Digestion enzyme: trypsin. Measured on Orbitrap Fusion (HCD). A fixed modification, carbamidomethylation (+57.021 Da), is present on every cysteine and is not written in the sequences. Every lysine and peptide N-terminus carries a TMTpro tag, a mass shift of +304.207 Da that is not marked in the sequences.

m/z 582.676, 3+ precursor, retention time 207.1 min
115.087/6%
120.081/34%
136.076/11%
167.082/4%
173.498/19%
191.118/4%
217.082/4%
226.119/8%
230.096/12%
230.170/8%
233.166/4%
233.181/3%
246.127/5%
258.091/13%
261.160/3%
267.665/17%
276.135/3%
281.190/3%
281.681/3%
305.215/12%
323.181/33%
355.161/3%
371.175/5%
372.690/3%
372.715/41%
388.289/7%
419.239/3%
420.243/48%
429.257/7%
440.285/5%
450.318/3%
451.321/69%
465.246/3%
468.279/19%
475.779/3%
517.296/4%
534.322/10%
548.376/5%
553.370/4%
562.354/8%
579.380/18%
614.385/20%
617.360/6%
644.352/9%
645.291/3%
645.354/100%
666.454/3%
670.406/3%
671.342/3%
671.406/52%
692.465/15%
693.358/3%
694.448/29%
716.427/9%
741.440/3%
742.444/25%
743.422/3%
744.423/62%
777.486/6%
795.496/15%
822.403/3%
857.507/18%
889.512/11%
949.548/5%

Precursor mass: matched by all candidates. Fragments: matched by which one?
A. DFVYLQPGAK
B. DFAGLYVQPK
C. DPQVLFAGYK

Candidate C, DPQVLFAGYK. Ion types: b and y; matched: 3 for A, 3 for B and 10 for C.

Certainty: 99%
Peak assignments: F immonium (120.081), Y immonium (136.076), PQ internal (226.119), LF-CO internal (233.166), LF internal (261.160), FAG internal (276.135), cleaved tag (305.215), b1 (420.243), y1 (451.321), b2 (517.296), y2 (614.385), a3 (617.360), b3 (645.354), y3 (671.406), a4 (716.427), y4 (742.444), b4 (744.423), b5 (857.507), y5 (889.512)